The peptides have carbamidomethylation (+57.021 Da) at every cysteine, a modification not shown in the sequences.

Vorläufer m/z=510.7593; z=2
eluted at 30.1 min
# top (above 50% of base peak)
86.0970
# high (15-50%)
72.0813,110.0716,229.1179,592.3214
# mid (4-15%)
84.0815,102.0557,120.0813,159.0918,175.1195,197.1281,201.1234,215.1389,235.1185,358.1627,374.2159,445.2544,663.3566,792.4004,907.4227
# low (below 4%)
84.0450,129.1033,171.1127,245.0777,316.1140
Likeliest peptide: IDEAFAAGAR (high, 99%)
Mods: none | Calculated monoisotopic mass: 1019.5036 Da | Matched intensity: 76% | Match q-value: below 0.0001 | Stretches of unproven order: A7-A9
Fragment assignments: 175.1195: y1 | 374.2159: y4 | 445.2544: y5 | 592.3214: y6 | 663.3566: y7 | 792.4004: y8 | 907.4227: y9 | 229.1179: b2 | 358.1627: b3 | 201.1234: a2 | 245.0777: internal-DE | 316.1140: internal-DEA | 84.0450: E-H2O immonium | 86.0970: L/I immonium | 102.0557: E immonium | 120.0813: F immonium

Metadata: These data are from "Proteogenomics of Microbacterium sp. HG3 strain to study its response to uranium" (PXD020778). The specimen is from Microbacterium sp. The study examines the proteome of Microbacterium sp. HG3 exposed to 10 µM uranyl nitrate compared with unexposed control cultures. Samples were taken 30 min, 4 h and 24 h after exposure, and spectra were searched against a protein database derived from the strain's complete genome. Sample conditions: strain: HG3. The proteins were cleaved with trypsin. Recorded on Q Exactive HF.